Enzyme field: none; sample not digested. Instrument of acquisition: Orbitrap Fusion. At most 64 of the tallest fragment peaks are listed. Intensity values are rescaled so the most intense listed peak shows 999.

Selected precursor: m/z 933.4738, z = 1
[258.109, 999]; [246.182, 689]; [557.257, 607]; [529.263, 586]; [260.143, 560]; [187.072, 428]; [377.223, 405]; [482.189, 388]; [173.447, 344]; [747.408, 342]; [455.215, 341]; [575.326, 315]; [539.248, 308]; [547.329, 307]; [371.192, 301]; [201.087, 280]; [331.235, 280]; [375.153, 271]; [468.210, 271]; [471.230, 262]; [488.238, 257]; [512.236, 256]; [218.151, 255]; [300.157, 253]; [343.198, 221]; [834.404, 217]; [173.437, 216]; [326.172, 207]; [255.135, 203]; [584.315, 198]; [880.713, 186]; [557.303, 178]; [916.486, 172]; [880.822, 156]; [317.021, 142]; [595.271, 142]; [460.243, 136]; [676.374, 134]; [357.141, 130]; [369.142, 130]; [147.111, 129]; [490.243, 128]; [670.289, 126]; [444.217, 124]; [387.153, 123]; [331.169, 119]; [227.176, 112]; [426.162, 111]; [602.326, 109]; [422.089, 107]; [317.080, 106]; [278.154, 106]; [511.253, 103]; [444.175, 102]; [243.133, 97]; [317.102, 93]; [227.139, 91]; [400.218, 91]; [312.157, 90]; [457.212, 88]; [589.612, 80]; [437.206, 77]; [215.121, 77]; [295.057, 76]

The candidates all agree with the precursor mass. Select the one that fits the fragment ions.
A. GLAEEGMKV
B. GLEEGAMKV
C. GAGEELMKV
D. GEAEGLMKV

D - GEAEGLMKV.

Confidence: secure
Annotated peaks: 187.072 b2; 246.182 y2; 258.109 b3; 300.157 int EGL; 369.142 b4-18; 371.192 int AEGL; 377.223 y3; 387.153 b4; 426.162 b5-18; 444.175 b5; 529.263 a6; 539.248 b6-18; 547.329 y5; 557.257 b6; 670.289 b7-18; 676.374 y6; 747.408 y7